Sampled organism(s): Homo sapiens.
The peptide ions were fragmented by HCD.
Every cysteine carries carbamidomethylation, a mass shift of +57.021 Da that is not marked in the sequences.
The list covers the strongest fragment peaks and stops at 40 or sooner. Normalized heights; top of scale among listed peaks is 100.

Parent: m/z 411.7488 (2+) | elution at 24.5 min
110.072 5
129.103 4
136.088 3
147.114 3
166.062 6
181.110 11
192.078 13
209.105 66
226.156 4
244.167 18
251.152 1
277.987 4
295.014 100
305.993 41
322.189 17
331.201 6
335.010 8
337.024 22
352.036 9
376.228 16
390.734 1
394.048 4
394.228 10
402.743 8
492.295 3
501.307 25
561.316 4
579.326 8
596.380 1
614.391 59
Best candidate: AHLGLSPK - confident, 99%
Mass error: +8.6 ppm; Share of listed intensity explained: 54%; Backbone bonds with an ion: 6 of 7; Taxon: Homo sapiens; Neutral mass: 821.483 Da
Ions assigned: 110.072 [immonium H] | 129.103 [y1-H2O] | 147.114 [y1] | 181.110 [a2] | 209.105 [b2] | 226.156 [y2-H2O] | 244.167 [y2] | 251.152 [int HL] | 322.189 [b3] | 331.201 [y3] | 376.228 [y7 2+] | 402.743 [parent-H2O 2+] | 492.295 [b5] | 501.307 [y5] | 561.316 [b6-H2O] | 579.326 [b6] | 596.380 [y6-H2O] | 614.391 [y6]